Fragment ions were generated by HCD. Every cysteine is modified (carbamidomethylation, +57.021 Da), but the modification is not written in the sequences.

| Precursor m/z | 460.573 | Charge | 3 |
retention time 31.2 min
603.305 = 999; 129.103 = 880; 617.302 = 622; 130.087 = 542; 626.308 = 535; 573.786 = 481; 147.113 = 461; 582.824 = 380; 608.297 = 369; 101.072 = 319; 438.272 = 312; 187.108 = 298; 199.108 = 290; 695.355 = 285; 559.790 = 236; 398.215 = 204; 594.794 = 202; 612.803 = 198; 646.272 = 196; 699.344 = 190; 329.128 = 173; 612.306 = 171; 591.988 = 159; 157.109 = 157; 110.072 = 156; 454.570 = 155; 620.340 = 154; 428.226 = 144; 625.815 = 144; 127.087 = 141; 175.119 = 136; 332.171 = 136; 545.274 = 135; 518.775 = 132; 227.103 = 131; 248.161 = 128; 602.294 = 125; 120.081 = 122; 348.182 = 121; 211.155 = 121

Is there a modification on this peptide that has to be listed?
Yes, record deamidation on N7.

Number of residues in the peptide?
Residue count: 13.

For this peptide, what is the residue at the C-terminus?
The residue is lysine (K).

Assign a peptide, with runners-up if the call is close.
RPSGVSN[Deamidated]RFSGSK [firm]

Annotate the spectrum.
y12-H2O²⁺ = 603.305 | y1-H2O = 129.103 | b12²⁺ = 617.302 | y1-NH3 = 130.087 | b11²⁺ = 573.786 | y1 = 147.113 | b12-H2O²⁺ = 608.297 | int VS = 187.108 | b4 = 398.215 | y12²⁺ 13C = 612.803 | b7 = 699.344 | y12²⁺ = 612.306 | p-H2O³⁺ = 454.570 | b8²⁺ = 428.226 | b10²⁺ = 545.274 | immonium F = 120.081

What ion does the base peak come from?
m/z 603.305 corresponds to y12-H2O²⁺, i.e. the last 12 residues (PSGVSNRFSGSK), charge 2+ after loss of water.

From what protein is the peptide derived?
Immunoglobulin lambda variable 2-14 (IGLV2-14, P01704), residues 75 to 87 (not unique: other genes encoding it, 1).